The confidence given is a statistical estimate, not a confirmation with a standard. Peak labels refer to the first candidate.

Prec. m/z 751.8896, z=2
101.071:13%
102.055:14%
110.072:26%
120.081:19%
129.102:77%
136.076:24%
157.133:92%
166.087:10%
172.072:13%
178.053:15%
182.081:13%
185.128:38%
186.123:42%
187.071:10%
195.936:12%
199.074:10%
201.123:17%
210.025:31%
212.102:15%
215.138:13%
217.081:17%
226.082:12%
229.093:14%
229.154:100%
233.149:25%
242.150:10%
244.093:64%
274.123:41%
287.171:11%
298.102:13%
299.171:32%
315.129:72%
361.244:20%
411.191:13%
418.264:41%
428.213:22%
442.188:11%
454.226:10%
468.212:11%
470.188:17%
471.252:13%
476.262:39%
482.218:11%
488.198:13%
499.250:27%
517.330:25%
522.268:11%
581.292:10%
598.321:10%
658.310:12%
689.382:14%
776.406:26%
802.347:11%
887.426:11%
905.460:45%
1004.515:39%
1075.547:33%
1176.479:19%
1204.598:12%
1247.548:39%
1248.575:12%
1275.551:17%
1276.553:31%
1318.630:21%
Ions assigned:
y2 +TL	233.149
y3 +K	361.244
y4 +G	418.264
y5 +V	517.330
y7 +GD	689.382
y8 +S	776.406
y9 +E	905.460
y10 +V	1004.515
y11 +A	1075.547
y12 +E	1204.598
y13 +N	1318.630
b2 +AI	185.128
b3 +N	299.171
b4 +E	428.213
b5 +A	499.250
b6 +V	598.321
y2-H2O	215.138
b4-NH3	411.191
b5-NH3	482.218
b6-NH3	581.292
a2	157.133
a5	471.252
int GKT	287.171
int NEA	315.129
imm. E	102.055
Matches:
1) AINEAVESGDVGKTL | high
PTMs: none; Molecular formula: C63H107N17O25; Matched intensity: 43%; Cleavages seen: 11 of 14; Protein: Ras GTPase-activating-like protein IQGAP1 (IQGAP1, P46940); Species: Homo sapiens; Residues whose order the peaks leave open: A1-I2, G9-D10, T14-L15

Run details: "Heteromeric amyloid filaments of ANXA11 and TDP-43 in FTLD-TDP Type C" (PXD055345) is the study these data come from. The material is from Homo sapiens. Experimental condition: material: prefrontal cortex, sarkosyl-insoluble filament extract; clinical group: FTLD-TDP type C; extract: sarkosyl-insoluble, chymotrypsin digest; fraction: 1. Proteins were proteolysed with chymotrypsin. Acquisition: HCD on Q Exactive Plus.